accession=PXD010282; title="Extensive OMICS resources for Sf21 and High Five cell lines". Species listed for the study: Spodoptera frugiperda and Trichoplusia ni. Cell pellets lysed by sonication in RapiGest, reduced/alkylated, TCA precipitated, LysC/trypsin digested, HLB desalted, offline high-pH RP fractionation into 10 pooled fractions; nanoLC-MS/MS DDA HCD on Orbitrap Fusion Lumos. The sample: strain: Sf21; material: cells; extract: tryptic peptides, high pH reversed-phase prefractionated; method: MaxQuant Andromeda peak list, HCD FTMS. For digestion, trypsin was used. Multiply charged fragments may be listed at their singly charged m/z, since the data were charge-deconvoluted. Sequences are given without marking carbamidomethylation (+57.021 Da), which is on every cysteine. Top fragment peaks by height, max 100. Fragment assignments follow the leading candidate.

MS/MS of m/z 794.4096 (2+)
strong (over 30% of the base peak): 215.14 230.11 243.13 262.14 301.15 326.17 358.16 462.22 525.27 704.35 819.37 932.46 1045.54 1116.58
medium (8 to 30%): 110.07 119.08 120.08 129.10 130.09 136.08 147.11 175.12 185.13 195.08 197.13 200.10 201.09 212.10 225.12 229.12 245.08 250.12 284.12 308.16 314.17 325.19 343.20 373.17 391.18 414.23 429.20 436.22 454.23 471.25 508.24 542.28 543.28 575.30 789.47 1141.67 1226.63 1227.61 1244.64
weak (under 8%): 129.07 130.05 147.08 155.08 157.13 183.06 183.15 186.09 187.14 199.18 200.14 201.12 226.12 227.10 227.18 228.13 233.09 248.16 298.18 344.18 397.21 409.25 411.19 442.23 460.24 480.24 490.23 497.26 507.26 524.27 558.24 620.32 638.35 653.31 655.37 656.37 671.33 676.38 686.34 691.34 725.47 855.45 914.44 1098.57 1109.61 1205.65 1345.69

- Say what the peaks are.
  129.10 is y1-18 | 130.09 is y1-17 | 147.11 is y1 | 157.13 is int AL-28 | 185.13 is int AL | 199.18 is int LL-28 | 200.10 is int QA | 201.09 is int AE | 201.12 is int LD-28 | 212.10 is int TQ-18 | 215.14 is a2 | 225.12 is b2-18 | 227.18 is int LL | 229.12 is int LD | 230.11 is int TQ | 243.13 is b2 | 245.08 is int DE | 262.14 is y2 | 301.15 is int TQA | 314.17 is int ELA | 325.19 is int LTQ-18 | 326.17 is b3-18 | 343.20 is int LTQ | 344.18 is b3 | 358.16 is int LDE | 373.17 is y3-18 | 391.18 is y3 | 414.23 is int LTQA | 429.20 is int DELA | 454.23 is b4-18 | 462.22 is y4 | 471.25 is int LLDE | 525.27 is b5-18 | 543.28 is b5 | 575.30 is y5 | 638.35 is b6-18 | 656.37 is b6 | 686.34 is y6-18 | 704.35 is y6 | 819.37 is y7 | 914.44 is y8-18 | 932.46 is y8 | 1045.54 is y9 | 1098.57 is y10-18 | 1116.58 is y10 | 1226.63 is y11-18 | 1227.61 is y11-17 | 1244.64 is y11 | 1345.69 is y12

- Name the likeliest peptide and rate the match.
  ELTQALLDELAEDK, firm, 99%

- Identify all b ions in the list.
  b2, b3, b5 and b6.

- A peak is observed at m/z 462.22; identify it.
  That peak, m/z 462.22, is y4: the last 4 residues (AEDK), charge 1+.

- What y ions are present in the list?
  y1, y2, y3, y4, y5, y6, y7, y8, y9, y10, y11 and y12.

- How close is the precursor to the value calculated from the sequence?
  theoretical_mz=794.4092; error=+0.4 ppm.